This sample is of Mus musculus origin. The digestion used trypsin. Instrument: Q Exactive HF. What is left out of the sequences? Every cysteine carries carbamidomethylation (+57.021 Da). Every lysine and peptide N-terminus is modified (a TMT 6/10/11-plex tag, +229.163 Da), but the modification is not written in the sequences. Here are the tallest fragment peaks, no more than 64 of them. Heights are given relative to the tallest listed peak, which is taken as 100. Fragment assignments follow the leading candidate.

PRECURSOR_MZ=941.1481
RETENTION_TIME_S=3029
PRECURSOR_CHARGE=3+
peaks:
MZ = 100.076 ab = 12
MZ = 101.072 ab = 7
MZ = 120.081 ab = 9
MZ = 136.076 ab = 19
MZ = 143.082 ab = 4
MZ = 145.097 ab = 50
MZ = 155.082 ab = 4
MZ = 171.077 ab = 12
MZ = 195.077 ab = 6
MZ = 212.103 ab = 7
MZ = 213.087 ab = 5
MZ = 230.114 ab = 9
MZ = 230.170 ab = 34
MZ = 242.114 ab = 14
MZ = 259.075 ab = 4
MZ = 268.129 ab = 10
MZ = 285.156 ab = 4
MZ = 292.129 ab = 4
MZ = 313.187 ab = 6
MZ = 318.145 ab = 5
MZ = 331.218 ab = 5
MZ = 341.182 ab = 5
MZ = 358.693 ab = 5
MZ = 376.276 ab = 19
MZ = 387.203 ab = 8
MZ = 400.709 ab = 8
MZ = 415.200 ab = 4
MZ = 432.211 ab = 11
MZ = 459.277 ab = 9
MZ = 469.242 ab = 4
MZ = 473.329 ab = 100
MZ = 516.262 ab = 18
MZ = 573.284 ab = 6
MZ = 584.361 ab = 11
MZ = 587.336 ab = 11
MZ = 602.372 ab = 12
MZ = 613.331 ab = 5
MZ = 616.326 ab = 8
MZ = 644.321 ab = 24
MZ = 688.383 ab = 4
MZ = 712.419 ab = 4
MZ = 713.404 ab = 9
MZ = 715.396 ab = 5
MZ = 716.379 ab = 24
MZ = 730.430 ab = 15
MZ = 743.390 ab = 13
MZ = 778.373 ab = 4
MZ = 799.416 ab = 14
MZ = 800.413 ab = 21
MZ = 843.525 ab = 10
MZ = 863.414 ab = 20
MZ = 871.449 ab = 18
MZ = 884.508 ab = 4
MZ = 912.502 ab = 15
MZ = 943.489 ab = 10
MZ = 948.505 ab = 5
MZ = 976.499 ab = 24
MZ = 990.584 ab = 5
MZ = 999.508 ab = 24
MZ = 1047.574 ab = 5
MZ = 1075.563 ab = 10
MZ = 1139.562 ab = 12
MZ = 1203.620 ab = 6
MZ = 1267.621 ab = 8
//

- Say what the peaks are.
  376.276 is y1 +K, 473.329 is y2 +P, 602.372 is y3 +E, 730.430 is y4 +Q, 990.584 is y6 +FI, 331.218 is b1 +T, 459.277 is b2 +Q, 587.336 is b3 +Q, 716.379 is b4 +E, 863.414 is b5 +M[Oxidation], 976.499 is b6 +L, 1139.562 is b7 +Y, 1267.621 is b8 +Q, 584.361 is y3-H2O, 712.419 is y4-H2O, 713.404 is y4-NH3, 799.416 is b5-CH4SO, 912.502 is b6-CH4SO, 1075.563 is b7-CH4SO, 1203.620 is b8-CH4SO, 688.383 is a4, 948.505 is a6, 212.103 is int QT-H2O, 230.114 is int QT, 292.129 is int YQ, 101.072 is immonium Q, 120.081 is immonium F, 136.076 is immonium Y, 230.170 is whole tag

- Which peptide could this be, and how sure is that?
  TQQEM[Oxidation]LYQTQM[Oxidation]STFIQEPK
Confidence in the match: near certain

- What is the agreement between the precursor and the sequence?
  From the calculated m/z, 941.1433, an error of +5.1 ppm follows.

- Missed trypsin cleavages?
  Zero missed sites.

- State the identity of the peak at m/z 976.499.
  m/z 976.499 corresponds to b6, i.e. the first 6 residues (TQQEML), charge 1+.